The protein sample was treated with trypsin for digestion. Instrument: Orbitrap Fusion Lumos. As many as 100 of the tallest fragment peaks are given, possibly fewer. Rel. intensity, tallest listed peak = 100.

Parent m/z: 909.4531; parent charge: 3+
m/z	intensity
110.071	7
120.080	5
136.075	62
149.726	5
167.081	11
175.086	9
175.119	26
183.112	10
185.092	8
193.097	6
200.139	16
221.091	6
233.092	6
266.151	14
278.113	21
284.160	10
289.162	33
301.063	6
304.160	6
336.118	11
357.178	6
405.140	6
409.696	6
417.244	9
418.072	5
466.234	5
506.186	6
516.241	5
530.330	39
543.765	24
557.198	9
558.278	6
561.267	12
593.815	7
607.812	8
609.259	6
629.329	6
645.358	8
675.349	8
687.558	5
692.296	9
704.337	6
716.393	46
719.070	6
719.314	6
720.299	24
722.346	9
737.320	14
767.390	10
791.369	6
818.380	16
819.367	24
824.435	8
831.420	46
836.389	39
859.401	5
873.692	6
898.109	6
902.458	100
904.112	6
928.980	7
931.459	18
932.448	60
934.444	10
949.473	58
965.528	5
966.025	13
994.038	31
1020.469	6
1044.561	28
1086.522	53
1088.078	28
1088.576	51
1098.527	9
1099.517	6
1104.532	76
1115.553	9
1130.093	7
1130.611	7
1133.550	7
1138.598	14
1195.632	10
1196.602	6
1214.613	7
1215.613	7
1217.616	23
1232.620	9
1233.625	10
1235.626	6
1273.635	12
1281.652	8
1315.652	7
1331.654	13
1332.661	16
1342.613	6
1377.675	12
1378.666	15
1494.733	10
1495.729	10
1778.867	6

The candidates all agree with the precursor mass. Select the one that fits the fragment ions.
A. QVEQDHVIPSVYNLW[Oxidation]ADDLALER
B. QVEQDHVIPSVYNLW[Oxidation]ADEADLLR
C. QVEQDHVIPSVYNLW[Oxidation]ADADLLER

Option C: QVEQDHVIPSVYNLW[Oxidation]ADADLLER. Matched b and y ions by option: 16 for A, 14 for B and 18 for C.

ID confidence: high
Fragment ions: Imm-H = 110.07; Imm-Y = 136.08; int(PS-H2O) = 167.08; y1 = 175.12; int(PS) = 185.09; a2 = 200.14; int(PSV-H2O) = 266.15; int(YN) = 278.11; int(PSV) = 284.16; y2 = 304.16; b3 = 357.18; b7-H2O++ = 409.70; y3 = 417.24; b8-H2O++ = 466.23; y4 = 530.33; y9-H2O++ = 543.77; b10-H2O++ = 558.28; int(PSVYN) = 561.27; b11-H2O++ = 607.81; y5 = 645.36; y6 = 716.39; b6-H2O = 719.31; b6-NH3 = 720.30; b6 = 737.32; b7-H2O = 818.38; b7-NH3 = 819.37; y7 = 831.42; b7 = 836.39; y8 = 902.46; b8-H2O = 931.46; b8-NH3 = 932.45; b8 = 949.47; y9-H2O = 1086.52; y9 = 1104.53; b10-H2O = 1115.55; b10 = 1133.55; b11-H2O = 1214.61; b11-H2O isotope = 1215.61; y10 = 1217.62; b11 = 1232.62; b11 isotope = 1233.63; y11 = 1331.65; y11 isotope = 1332.66; b12-H2O = 1377.68; b12-NH3 = 1378.67; y12 = 1494.73; y12 isotope = 1495.73